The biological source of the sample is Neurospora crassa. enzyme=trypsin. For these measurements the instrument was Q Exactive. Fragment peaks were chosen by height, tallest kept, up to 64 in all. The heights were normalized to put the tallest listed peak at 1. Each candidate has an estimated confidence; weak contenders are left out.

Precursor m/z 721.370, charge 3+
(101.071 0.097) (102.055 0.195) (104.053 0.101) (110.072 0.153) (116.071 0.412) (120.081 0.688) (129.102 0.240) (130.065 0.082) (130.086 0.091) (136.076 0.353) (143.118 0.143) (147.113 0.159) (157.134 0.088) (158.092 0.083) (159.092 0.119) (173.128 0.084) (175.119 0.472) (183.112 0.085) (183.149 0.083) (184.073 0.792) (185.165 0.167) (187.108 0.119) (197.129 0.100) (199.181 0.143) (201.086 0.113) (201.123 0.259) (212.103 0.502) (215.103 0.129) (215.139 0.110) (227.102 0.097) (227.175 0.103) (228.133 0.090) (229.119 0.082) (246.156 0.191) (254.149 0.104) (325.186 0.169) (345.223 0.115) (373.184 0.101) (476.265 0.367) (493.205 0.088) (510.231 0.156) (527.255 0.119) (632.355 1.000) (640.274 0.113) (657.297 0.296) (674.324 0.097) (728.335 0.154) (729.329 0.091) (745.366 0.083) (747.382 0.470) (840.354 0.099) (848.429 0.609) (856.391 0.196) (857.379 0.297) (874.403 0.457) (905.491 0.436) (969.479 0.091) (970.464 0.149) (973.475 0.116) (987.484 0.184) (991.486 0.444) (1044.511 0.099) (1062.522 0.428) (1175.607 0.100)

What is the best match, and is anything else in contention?
QGLNNFAEILAE[+14.0157]TDGVMVAR - fairly confident

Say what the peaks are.
101.07: a1
102.06: immonium E
104.05: immonium M
120.08: immonium F
158.09: a2
175.12: y1
187.11: internal-AE[+14.0157]-28
199.18: internal-IL-28
201.09: internal-AE
215.10: internal-AE[+14.0157]
227.18: internal-IL
228.13: internal-LN
246.16: y2
345.22: y3
476.27: y4
510.23: b5-17
527.26: b5
632.36: y6
657.30: b6-17
674.32: b6
728.34: b7-17
745.37: b7
747.38: y7
848.43: y8
856.39: b8-18
857.38: b8-17
874.40: b8
969.48: b9-18
970.46: b9-17
973.48: y9-18
987.48: b9
991.49: y9
1044.51: y10-18
1062.52: y10
1175.61: y11

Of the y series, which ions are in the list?
y1, y2, y3, y4, y6, y7, y8, y9, y10 and y11.

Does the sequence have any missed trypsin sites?
It has none.

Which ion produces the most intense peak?
m/z 632.355: y6, the last 6 residues (GVMVAR), charge 1+.